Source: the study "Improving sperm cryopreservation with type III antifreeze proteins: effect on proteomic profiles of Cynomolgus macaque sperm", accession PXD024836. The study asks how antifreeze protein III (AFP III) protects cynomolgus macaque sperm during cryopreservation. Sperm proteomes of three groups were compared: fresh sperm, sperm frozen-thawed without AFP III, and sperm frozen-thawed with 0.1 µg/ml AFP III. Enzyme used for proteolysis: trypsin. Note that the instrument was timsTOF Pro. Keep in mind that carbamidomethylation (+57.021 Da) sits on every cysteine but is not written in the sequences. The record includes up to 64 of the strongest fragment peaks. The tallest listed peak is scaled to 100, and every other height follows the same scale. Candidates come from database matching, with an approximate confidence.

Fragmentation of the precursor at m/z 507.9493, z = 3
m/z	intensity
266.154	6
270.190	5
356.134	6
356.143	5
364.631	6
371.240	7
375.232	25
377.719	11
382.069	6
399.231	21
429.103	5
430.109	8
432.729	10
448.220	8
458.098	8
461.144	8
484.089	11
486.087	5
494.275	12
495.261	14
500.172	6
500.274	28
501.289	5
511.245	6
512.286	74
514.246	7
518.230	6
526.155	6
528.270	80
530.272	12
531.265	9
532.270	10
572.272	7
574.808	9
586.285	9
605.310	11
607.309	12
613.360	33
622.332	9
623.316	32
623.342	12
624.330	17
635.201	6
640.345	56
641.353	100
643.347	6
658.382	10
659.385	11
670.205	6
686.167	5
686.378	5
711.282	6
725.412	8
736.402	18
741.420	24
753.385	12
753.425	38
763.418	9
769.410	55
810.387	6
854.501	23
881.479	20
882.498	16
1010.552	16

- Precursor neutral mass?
  1520.826 Da, from (m/z − 1.00728) × 3.

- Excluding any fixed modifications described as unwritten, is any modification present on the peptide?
  Modifications to report: none.

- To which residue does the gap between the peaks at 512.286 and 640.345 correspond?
  The match is glutamine (Q): gap 128.059, residue mass 128.059.

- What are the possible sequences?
  RLEELQLQHSLR (prob. 99%)

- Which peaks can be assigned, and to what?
  270.190 b(2) | 371.240 a(3) | 375.232 y(3) | 399.231 b(3) | 432.729 y(7)-NH3 2+ | 494.275 y(4)-H2O | 495.261 y(4)-NH3 | 500.274 a(4) | 511.245 b(4)-NH3 | 512.286 y(4) | 528.270 b(4) | 613.360 a(5) | 622.332 y(5)-H2O | 623.316 y(5)-NH3 | 623.342 b(5)-H2O | 624.330 b(5)-NH3 | 640.345 y(5) | 641.353 b(5) | 736.402 y(6)-NH3 | 741.420 a(6) | 753.425 y(6) | 769.410 b(6) | 854.501 a(7) | 881.479 y(7) | 882.498 b(7) | 1010.552 b(8)

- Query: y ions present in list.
  y3, y4, y5, y6 and y7.